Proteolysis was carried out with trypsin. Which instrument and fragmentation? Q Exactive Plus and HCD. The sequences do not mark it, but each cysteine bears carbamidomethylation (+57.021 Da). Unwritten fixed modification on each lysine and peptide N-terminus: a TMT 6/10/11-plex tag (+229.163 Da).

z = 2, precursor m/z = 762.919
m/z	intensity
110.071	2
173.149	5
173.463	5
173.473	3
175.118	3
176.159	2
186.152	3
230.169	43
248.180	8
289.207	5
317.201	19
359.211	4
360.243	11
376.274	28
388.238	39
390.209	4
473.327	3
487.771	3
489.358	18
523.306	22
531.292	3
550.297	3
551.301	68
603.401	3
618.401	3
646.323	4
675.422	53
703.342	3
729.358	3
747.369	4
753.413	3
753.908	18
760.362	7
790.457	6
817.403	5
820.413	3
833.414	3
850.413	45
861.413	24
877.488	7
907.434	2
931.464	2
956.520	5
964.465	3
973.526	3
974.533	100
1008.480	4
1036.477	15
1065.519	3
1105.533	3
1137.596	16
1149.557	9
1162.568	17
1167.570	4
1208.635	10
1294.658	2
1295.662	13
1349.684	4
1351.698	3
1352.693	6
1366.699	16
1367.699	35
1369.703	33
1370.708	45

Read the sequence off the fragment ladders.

Precursor at m/z 762.919 and 2+, hence neutral mass 1523.823 Da.

y ladder, starting at 19.018 for water plus a proton, read from the C-terminus:
y1 376.274: +357.256 = K(+229.16)
y2 489.358: +113.084 = L/I
y3 618.401: +129.043 = E
y4 675.422: +57.021 = G
y6 877.488: +202.066 = possibly A + M, or D + S (order not shown)
y7 974.533: +97.045 = P
y8 1137.596: +163.063 = Y
y9 1208.635: +71.039 = A
Remainder from the last y ion to MH+: 316.20 = S with the terminal +229.16

b-ion series, N-terminus onward, starting at 1.007 (a proton):
b1 317.201: +316.194 = S with the terminal +229.16
b2 388.238: +71.037 = A
b3 551.301: +163.063 = Y
b? 850.413: +299.112 = unidentified residues
b? 907.434: +57.021 = G
b? 1036.477: +129.043 = E
b? 1149.557: +113.080 = L/I
Gap between the last b ion and the whole peptide (MH+, less water): 357.26 = K(+229.16)

Partial sequence: SAYP[202.066]GELK. Any L could be I.

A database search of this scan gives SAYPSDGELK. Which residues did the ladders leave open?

202.066: SD, 202.059 by calculation
The peptide's calculated mass is 1523.824 Da.

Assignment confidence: 99%
Identified fragments: 230.169 whole tag; 289.207 a1; 317.201 b1; 360.243 a2; 376.274 y1; 388.238 b2; 487.771 y7++; 489.358 y2; 523.306 a3; 551.301 b3; 618.401 y3; 675.422 y4; 753.908 precursor-H2O++; 850.413 b6; 877.488 y6; 907.434 b7; 956.520 y7-H2O; 974.533 y7; 1008.480 a8; 1036.477 b8; 1137.596 y8; 1149.557 b9; 1208.635 y9